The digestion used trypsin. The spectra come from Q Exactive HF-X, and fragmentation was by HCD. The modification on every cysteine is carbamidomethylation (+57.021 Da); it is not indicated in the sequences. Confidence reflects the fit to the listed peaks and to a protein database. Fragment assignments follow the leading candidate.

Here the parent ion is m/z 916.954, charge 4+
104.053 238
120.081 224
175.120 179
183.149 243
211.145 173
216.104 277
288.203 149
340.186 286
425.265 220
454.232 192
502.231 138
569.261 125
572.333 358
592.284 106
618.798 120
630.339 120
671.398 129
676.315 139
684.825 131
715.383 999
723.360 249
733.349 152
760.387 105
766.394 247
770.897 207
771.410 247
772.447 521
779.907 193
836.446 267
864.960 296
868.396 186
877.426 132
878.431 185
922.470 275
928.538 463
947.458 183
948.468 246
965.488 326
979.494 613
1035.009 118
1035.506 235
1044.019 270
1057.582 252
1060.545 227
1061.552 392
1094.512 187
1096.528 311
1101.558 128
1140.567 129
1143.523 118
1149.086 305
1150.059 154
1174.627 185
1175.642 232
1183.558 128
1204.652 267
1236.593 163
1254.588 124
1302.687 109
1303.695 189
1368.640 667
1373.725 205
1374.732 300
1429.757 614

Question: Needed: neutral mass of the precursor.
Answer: 3663.787 Da, obtained as 4 × (m/z − 1.00728).

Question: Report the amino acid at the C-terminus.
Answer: R, that is, arginine.

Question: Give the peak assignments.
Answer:
175.120 → y1 +R
288.203 → y2 +I
425.265 → y3 +H
572.333 → y4 +F
671.398 → y5 +V
772.447 → y6 +T
928.538 → y8 +GV
1057.582 → y9 +E
1204.652 → y10 +F
1429.757 → y13 +PGA
715.383 → y13(2+)
779.907 → y14(2+) +E
864.960 → y16(2+) +GI
922.470 → y17(2+) +N[Deamidated]
979.494 → y18(2+) +N
1044.019 → y19(2+) +E
1149.086 → y21(2+) +PL
766.394 → y21(3+)
723.360 → b7
836.446 → b8 +L
965.488 → b9 +E
1096.528 → b10 +M
1183.558 → b11 +S
592.284 → b11(2+)
1254.588 → b12 +A
1368.640 → b13 +N
684.825 → b13(2+)
733.349 → b14(2+) +P
770.897 → y14-H2O(2+)
1035.009 → y19-H2O(2+)
1035.506 → y19-NH3(2+)
1140.567 → y21-NH3(2+)
948.468 → b9-NH3
1236.593 → b12-H2O
618.798 → b12-H2O(2+)
676.315 → b13-NH3(2+)
183.149 → internal PL-CO
211.145 → internal PL
340.186 → internal PLE
454.232 → internal NPLE
502.231 → internal PGAFE
569.261 → internal PLENN[Deamidated]
104.053 → immonium M
120.081 → immonium F

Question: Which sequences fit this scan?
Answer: GMNALHVLEMSANPLENN[Deamidated]GIEPGAFEGVTVFHIR
Est. probability: 0.98

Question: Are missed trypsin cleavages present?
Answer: It has none.

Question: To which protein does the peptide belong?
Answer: Asporin (Aspn, Q99MQ4), residues 186 to 219.

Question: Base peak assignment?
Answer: m/z 715.383 corresponds to y13(2+), i.e. the last 13 residues (PGAFEGVTVFHIR), charge 2+.

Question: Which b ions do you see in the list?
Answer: b7, b8, b9, b10, b11, b12, b13 and b14.